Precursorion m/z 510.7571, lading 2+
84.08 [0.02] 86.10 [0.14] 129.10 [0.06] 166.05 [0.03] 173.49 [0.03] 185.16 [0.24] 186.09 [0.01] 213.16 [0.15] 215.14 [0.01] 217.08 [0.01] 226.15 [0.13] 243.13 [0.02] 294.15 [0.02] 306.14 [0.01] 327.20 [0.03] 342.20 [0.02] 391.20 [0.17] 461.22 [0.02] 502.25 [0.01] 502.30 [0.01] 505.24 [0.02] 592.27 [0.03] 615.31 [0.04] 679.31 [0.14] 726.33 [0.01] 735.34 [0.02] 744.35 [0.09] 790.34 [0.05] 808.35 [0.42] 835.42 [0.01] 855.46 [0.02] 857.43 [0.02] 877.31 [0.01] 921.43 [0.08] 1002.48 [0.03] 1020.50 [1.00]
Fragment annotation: 166.05 [y1+], 294.15 [y2+], 391.20 [y3+], 505.24 [y4+], 592.27 [y5+], 679.31 [y6+], 808.35 [y7+], 921.43 [y8+], 461.22 [y8++], 213.16 [b2+], 342.20 [b3+], 855.46 [b8+], 327.20 [y3-CH4SO+], 615.31 [y6-CH4SO+], 744.35 [y7-CH4SO+], 790.34 [y7-H2O+], 857.43 [y8-CH4SO+], 185.16 [a2+], 1020.50 [parent+], 215.14 [int LE-CO], 217.08 [int ES], 226.15 [int PK], 243.13 [int LE], 84.08 [imm. K-NH3], 86.10 [imm. L/I]
Best hit: VLESSNPKM[+15.9949], firm
Modified residues: oxidation on M9
Elemental formula: C42H73N11O16S
Calculated mass: 1019.4957 Da
Protein match: Kinase suppressor of Ras 1 (KSR1, Q8IVT5)
Organism: Homo sapiens
Measured neutral mass: 1019.500 Da
Order taken from the database: none

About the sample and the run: Taxonomy: Homo sapiens. Experimental condition: run type: fraction series; strain: SK-N-MC expressing HLA-A*02:01; material: cells; health: Ewing sarcoma; treatment: untreated; extract: HLA class I peptides (bb7.2 immunoprecipitation); fraction: 1. Digestion enzyme: none used. The instrument used was Orbitrap Fusion.